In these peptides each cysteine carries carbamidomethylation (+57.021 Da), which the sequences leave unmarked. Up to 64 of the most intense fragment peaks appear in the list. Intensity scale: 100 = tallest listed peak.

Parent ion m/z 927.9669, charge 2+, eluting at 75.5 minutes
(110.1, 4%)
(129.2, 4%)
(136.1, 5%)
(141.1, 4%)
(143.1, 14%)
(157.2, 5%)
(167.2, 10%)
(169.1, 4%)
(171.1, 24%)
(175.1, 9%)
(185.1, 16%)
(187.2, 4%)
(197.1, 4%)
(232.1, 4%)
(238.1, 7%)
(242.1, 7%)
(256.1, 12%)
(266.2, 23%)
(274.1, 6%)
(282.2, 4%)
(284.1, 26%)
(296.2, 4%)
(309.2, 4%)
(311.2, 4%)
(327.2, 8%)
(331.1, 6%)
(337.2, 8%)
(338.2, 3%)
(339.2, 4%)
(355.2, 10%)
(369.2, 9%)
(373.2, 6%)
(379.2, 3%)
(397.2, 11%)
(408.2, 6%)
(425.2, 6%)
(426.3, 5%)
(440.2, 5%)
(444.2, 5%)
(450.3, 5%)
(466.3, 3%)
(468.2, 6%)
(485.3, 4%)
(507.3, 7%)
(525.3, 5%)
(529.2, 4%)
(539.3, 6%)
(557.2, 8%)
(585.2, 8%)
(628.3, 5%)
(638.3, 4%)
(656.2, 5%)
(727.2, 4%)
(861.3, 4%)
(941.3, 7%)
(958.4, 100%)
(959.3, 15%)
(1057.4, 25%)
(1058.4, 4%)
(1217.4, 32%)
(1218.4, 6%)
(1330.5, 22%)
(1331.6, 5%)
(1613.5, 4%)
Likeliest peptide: AVAPSVLCVPYLCSYR (99%)
Mods: only the fixed ones
Formula: C83H131N21O23S2
Calculated monoisotopic mass: 1853.9168 Da
Error: +1.3 ppm
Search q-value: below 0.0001
Protein match: Uncharacterized protein (SPN3US_0028, G5DEC1)
Neutral mass: 1853.919 Da
Order taken from the database: A1-V2, S5-V6, Y11-L12, S14-Y15
Identified fragments:
(110.1, 4%) "?"
(129.2, 4%) "?"
(136.1, 5%) "imm Y"
(141.1, 4%) "?"
(143.1, 14%) "a2"
(157.2, 5%) "?"
(167.2, 10%) "?"
(169.1, 4%) "?"
(171.1, 24%) "b2"
(175.1, 9%) "y1"
(185.1, 16%) "?"
(187.2, 4%) "?"
(197.1, 4%) "?"
(232.1, 4%) "?"
(238.1, 7%) "?"
(242.1, 7%) "b3"
(256.1, 12%) "?"
(266.2, 23%) "?"
(274.1, 6%) "?"
(282.2, 4%) "?"
(284.1, 26%) "?"
(296.2, 4%) "?"
(309.2, 4%) "?"
(311.2, 4%) "a4"
(327.2, 8%) "?"
(331.1, 6%) "?"
(337.2, 8%) "?"
(338.2, 3%) "?"
(339.2, 4%) "b4"
(355.2, 10%) "?"
(369.2, 9%) "?"
(373.2, 6%) "?"
(379.2, 3%) "?"
(397.2, 11%) "?"
(408.2, 6%) "?"
(425.2, 6%) "y3"
(426.3, 5%) "?"
(440.2, 5%) "?"
(444.2, 5%) "?"
(450.3, 5%) "?"
(466.3, 3%) "?"
(468.2, 6%) "?"
(485.3, 4%) "?"
(507.3, 7%) "b6-H2O"
(525.3, 5%) "b6"
(529.2, 4%) "y8^2"
(539.3, 6%) "?"
(557.2, 8%) "?"
(585.2, 8%) "y4"
(628.3, 5%) "?"
(638.3, 4%) "b7"
(656.2, 5%) "?"
(727.2, 4%) "?"
(861.3, 4%) "y6"
(941.3, 7%) "y7-NH3"
(958.4, 100%) "y7"
(959.3, 15%) "y7 isotope"
(1057.4, 25%) "y8"
(1058.4, 4%) "y8 isotope"
(1217.4, 32%) "y9"
(1218.4, 6%) "y9 isotope"
(1330.5, 22%) "y10"
(1331.6, 5%) "y10 isotope"
(1613.5, 4%) "?"

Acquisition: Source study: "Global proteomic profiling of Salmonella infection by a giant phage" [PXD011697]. Taxon: Salmonella phage SPN3US. The sample: material: cells; medium: M9CA medium with glucose. The digesting enzyme was trypsin. Data were collected on Orbitrap Fusion Lumos. The fragment scans are low resolution (about ±0.5 m/z).